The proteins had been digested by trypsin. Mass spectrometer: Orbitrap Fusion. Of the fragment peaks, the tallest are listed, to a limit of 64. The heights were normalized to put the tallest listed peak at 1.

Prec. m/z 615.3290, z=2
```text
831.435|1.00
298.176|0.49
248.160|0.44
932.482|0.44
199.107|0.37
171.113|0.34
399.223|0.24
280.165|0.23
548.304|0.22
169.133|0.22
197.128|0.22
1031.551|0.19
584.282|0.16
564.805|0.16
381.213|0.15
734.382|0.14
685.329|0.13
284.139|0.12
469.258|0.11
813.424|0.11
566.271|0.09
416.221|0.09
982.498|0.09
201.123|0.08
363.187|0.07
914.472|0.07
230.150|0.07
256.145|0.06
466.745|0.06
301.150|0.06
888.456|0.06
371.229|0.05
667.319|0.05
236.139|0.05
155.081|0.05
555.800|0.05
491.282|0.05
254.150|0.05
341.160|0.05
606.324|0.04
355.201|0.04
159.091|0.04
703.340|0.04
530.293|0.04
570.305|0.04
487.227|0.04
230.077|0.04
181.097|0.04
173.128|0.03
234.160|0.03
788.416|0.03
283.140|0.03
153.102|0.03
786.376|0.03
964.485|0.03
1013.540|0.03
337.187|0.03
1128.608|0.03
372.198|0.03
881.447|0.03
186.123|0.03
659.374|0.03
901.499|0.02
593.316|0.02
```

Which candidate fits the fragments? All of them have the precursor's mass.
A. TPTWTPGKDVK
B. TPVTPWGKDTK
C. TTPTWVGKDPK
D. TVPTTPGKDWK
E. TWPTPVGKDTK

B (TPVTPWGKDTK). In terms of matched b and y ions, the counts are 4 for A, 16 for B, 2 for C, 9 for D and 7 for E.

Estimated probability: 0.99
Identified fragments: 159.09: immonium W | 169.13: internal PV-CO | 171.11: a2 | 173.13: internal VT-CO | 181.10: b2-H2O | 186.12: internal GK | 197.13: internal PV | 199.11: b2 | 201.12: internal VT | 230.15: y2-H2O | 248.16: y2 | 256.15: internal PW-CO | 280.17: b3-H2O | 284.14: internal PW | 298.18: b3 | 301.15: internal GKD | 341.16: internal PWG | 363.19: y3 | 371.23: a4 | 381.21: b4-H2O | 399.22: b4 | 416.22: y7^2 | 466.75: y8^2 | 469.26: internal PWGK | 487.23: internal WGKD | 491.28: y4 | 530.29: y5-H2O | 548.30: y5 | 555.80: y10-H2O^2 | 564.81: y10^2 | 584.28: internal PWGKD | 606.32: precursor-H2O^2 | 685.33: internal PWGKDT | 734.38: y6 | 813.42: y7-H2O | 831.44: y7 | 914.47: y8-H2O | 932.48: y8 | 964.49: b9-H2O | 982.50: b9 | 1013.54: y9-H2O | 1031.55: y9 | 1128.61: y10